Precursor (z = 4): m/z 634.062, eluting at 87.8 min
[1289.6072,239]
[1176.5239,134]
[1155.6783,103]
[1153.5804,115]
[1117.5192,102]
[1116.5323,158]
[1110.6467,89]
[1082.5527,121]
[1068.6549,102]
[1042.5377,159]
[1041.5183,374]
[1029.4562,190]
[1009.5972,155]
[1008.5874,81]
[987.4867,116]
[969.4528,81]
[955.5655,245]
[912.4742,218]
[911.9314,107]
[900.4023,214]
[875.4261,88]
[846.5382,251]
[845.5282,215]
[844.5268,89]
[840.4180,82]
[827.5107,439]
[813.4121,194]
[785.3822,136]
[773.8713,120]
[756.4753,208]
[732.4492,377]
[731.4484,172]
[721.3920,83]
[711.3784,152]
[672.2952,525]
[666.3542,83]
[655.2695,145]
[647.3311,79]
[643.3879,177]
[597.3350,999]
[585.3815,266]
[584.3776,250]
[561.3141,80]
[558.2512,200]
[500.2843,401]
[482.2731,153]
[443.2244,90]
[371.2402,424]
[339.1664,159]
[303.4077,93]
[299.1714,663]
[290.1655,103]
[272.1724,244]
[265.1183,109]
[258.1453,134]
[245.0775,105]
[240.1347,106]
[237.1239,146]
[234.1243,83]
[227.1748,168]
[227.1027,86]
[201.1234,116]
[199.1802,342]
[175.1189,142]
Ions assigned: y1 +R at 175.1189, y2 +P at 272.1724, y3 +V at 371.2402, y4 +E at 500.2843, y5 +P at 597.3350, y5 2+ at 299.1714, y6 +N at 711.3784, y7 +E at 840.4180, y8 +F at 987.4867, y9 +E at 1116.5323, b5 at 443.2244, b6 +D at 558.2512, b7 +N at 672.2952, b8 +L at 785.3822, b9 +D at 900.4023, b10 +E at 1029.4562, b11 +F at 1176.5239, b12 +L at 1289.6072, b14 2+ +KE at 773.8713, b16 2+ +FE at 911.9314, y4-H2O at 482.2731, y5-H2O 2+ at 290.1655, b7-NH3 at 655.2695, int. PE at 227.1027, int. KE-H2O at 240.1347, int. DE at 245.0775, int. KE at 258.1453
Rank 1: KGGEADNLDEFLKEFENPEVPR (confident)
Molecular formula: C111H169N29O39
Matched intensity: 50%
Cleavages seen: 17 of 21
Taxon: Homo sapiens
Neutral mass: 2532.219 Da
Order not fixed by the main ion series: K1-A5

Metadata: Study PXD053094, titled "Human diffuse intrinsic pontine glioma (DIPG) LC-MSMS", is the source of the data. Material from Homo sapiens was analysed. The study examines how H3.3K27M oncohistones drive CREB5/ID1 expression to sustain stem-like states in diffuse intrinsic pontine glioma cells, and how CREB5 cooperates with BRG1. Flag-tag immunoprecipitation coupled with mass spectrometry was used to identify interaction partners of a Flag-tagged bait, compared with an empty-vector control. Protein digestion was performed with trypsin. Setup: Q Exactive HF, HCD.